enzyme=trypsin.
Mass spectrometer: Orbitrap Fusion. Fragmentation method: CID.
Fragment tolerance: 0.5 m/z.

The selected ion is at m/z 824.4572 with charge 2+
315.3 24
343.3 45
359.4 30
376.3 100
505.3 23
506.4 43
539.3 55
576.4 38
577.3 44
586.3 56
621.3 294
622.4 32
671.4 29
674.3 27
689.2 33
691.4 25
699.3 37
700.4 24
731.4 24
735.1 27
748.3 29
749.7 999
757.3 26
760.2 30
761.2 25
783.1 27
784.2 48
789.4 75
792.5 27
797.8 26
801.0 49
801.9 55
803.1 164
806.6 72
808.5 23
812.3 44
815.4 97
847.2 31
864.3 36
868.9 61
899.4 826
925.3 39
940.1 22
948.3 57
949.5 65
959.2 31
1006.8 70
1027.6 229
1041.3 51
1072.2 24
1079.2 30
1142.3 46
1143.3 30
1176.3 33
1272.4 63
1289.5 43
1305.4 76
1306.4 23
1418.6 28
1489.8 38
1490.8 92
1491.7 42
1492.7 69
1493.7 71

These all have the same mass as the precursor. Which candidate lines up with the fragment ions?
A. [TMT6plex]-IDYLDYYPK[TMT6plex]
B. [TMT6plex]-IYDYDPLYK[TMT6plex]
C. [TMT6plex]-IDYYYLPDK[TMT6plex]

[TMT6plex]-IYDYDPLYK[TMT6plex], choice B. Ion types: b and y; matched: 6 for A, 13 for B and 8 for C.

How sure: 99%
Matched peaks: 376.3 y1, 539.3 y2, 749.7 y4, 864.3 y5, 1027.6 y6, 343.3 b1, 506.4 b2, 621.3 b3, 784.2 b4, 899.4 b5, 315.3 a1, 815.4 precursor-H2O^2, 622.4 b3 M+1